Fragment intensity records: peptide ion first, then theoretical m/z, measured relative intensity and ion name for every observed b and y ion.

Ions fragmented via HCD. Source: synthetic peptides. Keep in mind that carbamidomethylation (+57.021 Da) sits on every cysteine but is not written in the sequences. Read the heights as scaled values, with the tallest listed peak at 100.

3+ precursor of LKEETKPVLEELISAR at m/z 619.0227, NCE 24
1126.647 | 11 = y10
930.525 | 5 = y8
817.441 | 11 = y7
807.441 | 100 = y14(2+)
742.920 | 11 = y13(2+)
705.398 | 11 = b12(2+)
688.399 | 11 = y6
678.398 | 11 = y12(2+)
648.856 | 11 = b11(2+)
584.335 | 11 = b10(2+)
563.827 | 5 = y10(2+)
559.356 | 11 = y5
519.813 | 5 = b9(2+)
446.272 | 16 = y4
333.188 | 11 = y3
242.186 | 21 = b2

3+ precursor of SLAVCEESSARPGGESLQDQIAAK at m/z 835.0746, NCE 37
1313.670 | 7 = y13
1152.050 | 2 = y22(2+)
1116.532 | 3 = y21(2+)
1066.997 | 9 = y20(2+)
986.982 | 7 = y19(2+)
973.531 | 2 = y9
922.461 | 9 = y18(2+)
857.940 | 9 = y17(2+)
814.424 | 4 = y16(2+)
773.415 | 3 = y7
770.908 | 2 = y15(2+)
660.302 | 4 = b6
645.357 | 6 = y6
531.260 | 3 = b5
530.330 | 8 = y5
402.271 | 9 = y4
371.229 | 5 = b4
289.187 | 30 = y3
272.160 | 74 = b3
218.150 | 20 = y2
201.123 | 100 = b2
147.113 | 17 = y1

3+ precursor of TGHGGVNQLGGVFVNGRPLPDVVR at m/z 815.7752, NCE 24
1136.103 | 8 = b23(2+)
1075.595 | 100 = y21(2+)
1047.084 | 37 = y20(2+)
1037.035 | 26 = b21(2+)
1018.574 | 13 = y19(2+)
969.039 | 63 = y18(2+)
930.995 | 3 = b19(2+)
912.018 | 16 = y17(2+)
864.432 | 13 = b9
847.989 | 24 = y16(2+)
795.472 | 5 = y7
791.447 | 37 = y15(2+)
751.348 | 8 = b8
719.365 | 3 = b15(2+)
684.891 | 8 = y12(2+)
623.290 | 3 = b7
509.247 | 32 = b6
410.178 | 5 = b5
373.256 | 29 = y3
353.157 | 18 = b4
296.135 | 39 = b3
274.187 | 3 = y2
175.119 | 8 = y1

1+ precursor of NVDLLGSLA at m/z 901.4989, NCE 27
812.451 | 17 = b8
699.367 | 42 = b7
688.388 | 3 = y7
612.335 | 19 = b6
573.361 | 8 = y6
555.314 | 46 = b5
460.277 | 18 = y5
442.230 | 100 = b4
347.193 | 3 = y4
329.146 | 77 = b3
290.171 | 2 = y3
214.119 | 25 = b2
203.139 | 2 = y2

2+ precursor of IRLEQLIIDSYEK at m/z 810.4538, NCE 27
1473.795 | 33 = b12
1350.715 | 8 = y11
1344.752 | 33 = b11
1181.689 | 21 = b10
1108.589 | 8 = y9
1094.657 | 100 = b9
979.630 | 35 = b8
867.446 | 7 = y7
866.546 | 49 = b7
754.362 | 27 = y6
753.462 | 20 = b6
737.401 | 2 = b12(2+)
641.278 | 31 = y5
640.378 | 6 = b5
591.348 | 9 = b10(2+)
547.832 | 4 = b9(2+)
526.251 | 95 = y4
512.319 | 17 = b4
490.319 | 6 = b8(2+)
439.219 | 13 = y3
433.777 | 8 = b7(2+)
383.277 | 2 = b3
377.235 | 1 = b6(2+)
276.155 | 32 = y2
270.192 | 6 = b2
147.113 | 34 = y1

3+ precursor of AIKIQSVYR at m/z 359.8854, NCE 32
893.520 | 6 = y7
765.425 | 99 = y6
652.341 | 100 = y5
641.398 | 1 = b6
524.283 | 64 = y4
447.264 | 19 = y7(2+)
437.251 | 21 = y3
426.307 | 7 = b4
338.182 | 65 = y2
313.223 | 2 = b3
185.128 | 8 = b2
175.119 | 46 = y1

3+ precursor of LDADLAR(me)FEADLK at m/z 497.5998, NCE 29
1231.595 | 8 = b11
1116.568 | 6 = b10
689.354 | 100 = y12(2+)
631.841 | 74 = y11(2+)
596.322 | 13 = y10(2+)
538.809 | 17 = y9(2+)
482.267 | 4 = y8(2+)
446.261 | 6 = y4
415.182 | 2 = b4
375.224 | 2 = y3
300.155 | 4 = b3
260.197 | 50 = y2
229.118 | 25 = b2
147.113 | 17 = y1

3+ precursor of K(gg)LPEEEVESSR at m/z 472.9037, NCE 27
964.422 | 3 = y8
939.478 | 4 = b7
840.410 | 51 = b6
835.379 | 6 = y7
711.367 | 24 = b5
706.337 | 16 = y6
582.325 | 12 = b4
577.294 | 44 = y5
531.241 | 20 = y9(2+)
478.226 | 100 = y4
420.709 | 4 = b6(2+)
356.229 | 20 = b2
349.183 | 41 = y3
289.151 | 9 = y5(2+)
262.151 | 6 = y2
239.616 | 1 = y4(2+)
175.119 | 7 = y1

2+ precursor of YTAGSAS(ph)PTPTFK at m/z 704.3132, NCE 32
1244.556 | 10 = y12
1143.508 | 46 = y11
1072.471 | 34 = y10
928.418 | 9 = y8
857.380 | 13 = y7
690.382 | 71 = y6
492.282 | 100 = y4
294.181 | 17 = y2
265.118 | 41 = b2
147.113 | 50 = y1

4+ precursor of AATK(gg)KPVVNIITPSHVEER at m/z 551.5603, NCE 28
1067.548 | 23 = y9
1023.595 | 8 = b9
954.464 | 57 = y8
909.552 | 12 = b8
859.483 | 9 = y15(2+)
853.416 | 100 = y7
810.483 | 14 = b7
795.436 | 14 = y14(2+)
756.363 | 11 = y6
711.399 | 12 = y18(3+)
697.375 | 22 = y12(2+)
687.720 | 51 = y17(3+)
675.909 | 5 = b12(2+)
669.331 | 12 = y5
654.037 | 22 = y16(3+)
647.841 | 55 = y11(2+)
614.362 | 4 = b5
590.820 | 47 = y10(2+)
573.325 | 17 = y15(3+)
568.843 | 15 = b10(2+)
534.278 | 96 = y9(2+)
532.273 | 39 = y4
530.626 | 10 = y14(3+)
512.301 | 16 = b9(2+)
486.267 | 12 = b4
477.736 | 89 = y8(2+)
455.279 | 10 = b8(2+)
433.204 | 19 = y3
427.212 | 97 = y7(2+)
405.745 | 4 = b7(2+)
378.685 | 5 = y6(2+)
335.169 | 16 = y5(2+)
304.162 | 13 = y2
244.129 | 10 = b3
175.119 | 7 = y1
143.081 | 33 = b2